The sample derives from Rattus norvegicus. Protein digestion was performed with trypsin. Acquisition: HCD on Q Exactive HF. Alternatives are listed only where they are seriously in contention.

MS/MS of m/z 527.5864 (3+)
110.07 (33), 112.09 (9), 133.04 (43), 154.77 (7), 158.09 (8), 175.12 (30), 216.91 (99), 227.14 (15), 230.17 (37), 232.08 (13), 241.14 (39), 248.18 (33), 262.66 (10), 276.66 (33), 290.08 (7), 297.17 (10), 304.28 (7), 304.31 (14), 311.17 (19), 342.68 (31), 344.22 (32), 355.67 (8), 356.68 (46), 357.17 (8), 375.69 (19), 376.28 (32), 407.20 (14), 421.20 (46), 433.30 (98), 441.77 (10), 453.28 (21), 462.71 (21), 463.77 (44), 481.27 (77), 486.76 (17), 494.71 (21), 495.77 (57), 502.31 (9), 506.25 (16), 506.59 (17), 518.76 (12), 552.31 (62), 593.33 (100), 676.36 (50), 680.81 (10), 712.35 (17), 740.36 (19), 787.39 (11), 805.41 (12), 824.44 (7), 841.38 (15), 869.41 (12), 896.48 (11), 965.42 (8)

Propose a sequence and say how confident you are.
(tmt)-NHAC(cam)EM(ox)C(cam)GK(tmt) (99%)

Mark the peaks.
110.07 (imm. H), 133.04 (imm. C(cam)), 230.17 (whole tag), 232.08 (internal AC(cam)), 241.14 (b2++), 276.66 (b3++), 290.08 (internal C(cam)E), 297.17 (y3++), 344.22 (b1), 356.68 (b4++), 376.28 (y1), 421.20 (b5++), 433.30 (y2), 453.28 (a2), 481.27 (b2), 494.71 (b6++), 506.25 (p-CH4SO+++), 506.59 (p-CH4SO+++ M+1), 552.31 (b3), 593.33 (y3), 712.35 (b4), 740.36 (y4), 805.41 (y5-CH4SO), 841.38 (b5), 869.41 (y5)

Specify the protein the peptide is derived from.
MYC associated zinc finger protein (Maz, A0A8I5YBK6), residues 465 to 473; it is shared, with other genes numbering 2.

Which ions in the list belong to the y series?
y1, y2, y3, y4 and y5.